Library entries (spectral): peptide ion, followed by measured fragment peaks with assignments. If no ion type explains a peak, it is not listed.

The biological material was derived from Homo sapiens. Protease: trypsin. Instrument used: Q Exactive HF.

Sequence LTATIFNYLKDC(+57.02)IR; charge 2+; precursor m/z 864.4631
120.081 34 F immonium
136.076 35 Y immonium
155.082 7 internal TA-H2O
173.092 14 internal TA
175.119 36 y_1
187.144 29 a_2
197.129 32 b_2-H2O
215.139 40 b_2
233.165 7 internal IF-CO
256.129 16 internal TAT-H2O
261.160 7 internal IF
268.166 39 b_3-H2O
274.140 11 internal TAT
286.177 9 b_3
288.204 7 y_2
359.230 8 a_4
369.214 63 b_4-H2O
387.224 41 b_4
448.234 33 y_3
472.314 7 a_5
482.298 19 b_5-H2O
500.311 6 b_5
563.260 22 y_4
614.812 19 y_9^2
671.359 11 y_10^2
671.856 12 y_10^2+i
691.357 28 y_5
721.877 16 y_11^2
722.382 18 y_11^2+i
757.398 21 y_12^2
757.898 23 y_12^2+i
804.441 34 y_6
807.921 13 y_13^2
808.423 19 y_13^2+i
855.460 8 prec-H2O^2
855.958 18 prec-NH3^2
967.506 32 y_7
1064.516 10 y_8-NH3
1081.549 60 y_8
1211.588 17 y_9-NH3
1228.616 100 y_9
1324.686 6 y_10-NH3
1341.697 27 y_10
1442.746 16 y_11
1513.789 14 y_12
Estimated probability: 0.99

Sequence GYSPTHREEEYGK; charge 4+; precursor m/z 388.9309
110.071 5 H immonium
129.102 17 y_1-H2O
130.086 8 y_1-NH3
136.076 100 Y immonium
147.113 8 y_1
157.097 12 internal SP-CO
167.081 1 internal SP-H2O
171.113 3 internal PT-CO
185.092 5 internal SP
186.124 4 y_2-H2O
187.108 1 y_2-NH3
193.097 54 a_2
199.107 2 internal PT
204.134 10 y_2
221.091 4 b_2
367.198 5 y_3
415.867 2 y_10^3
416.200 3 y_10^3+i
444.880 2 y_11^3
496.238 1 y_4
524.246 4 y_8^2
574.769 7 y_9^2
623.296 3 y_10^2
754.329 1 y_6
Estimated probability: 0.99

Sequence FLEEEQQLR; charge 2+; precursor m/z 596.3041
84.045 5 E-H2O immonium
86.097 43 L/I immonium
101.071 2 Q immonium
102.055 6 E immonium
120.081 100 F immonium
158.093 2 y_1-NH3
175.119 19 y_1
215.139 6 internal LE-CO
231.097 2 internal EE-CO
233.165 88 a_2
240.097 2 internal EQ-H2O
241.082 5 internal EE-H2O
243.134 6 internal LE
257.124 1 internal QQ
258.107 1 internal EQ
259.091 3 internal EE
261.160 27 b_2
288.203 7 y_2
372.178 2 internal LEE
390.202 4 b_3
399.234 2 y_3-NH3
416.262 7 y_3
527.295 2 y_4-NH3
544.321 13 y_4
655.354 2 y_5-H2O
656.341 1 y_5-NH3
673.363 18 y_5
784.394 4 y_6-H2O
785.382 1 y_6-NH3
802.406 29 y_6
913.438 11 y_7-H2O
931.448 69 y_7
1044.531 9 y_8
Estimated probability: 0.99

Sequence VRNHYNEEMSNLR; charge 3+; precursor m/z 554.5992
120.081 9 b_2-NH3^2
136.076 100 Y immonium
175.119 37 y_1
254.143 19 b_4^2
335.675 20 b_5^2
392.696 51 b_6^2
448.702 7 b_7-NH3^2
457.217 30 b_7^2
479.285 15 a_4
489.278 40 y_4
507.279 82 b_4
513.225 12 b_8-NH3^2
521.739 29 b_8^2
548.597 9 prec-H2O^3
548.925 30 prec-NH3^3
620.319 53 y_5
670.345 11 b_5
749.362 35 y_6
784.390 7 b_6
860.392 9 y_7-H2O
878.403 30 y_7
975.429 9 y_8-NH3
992.447 34 y_8
Estimated probability: 0.99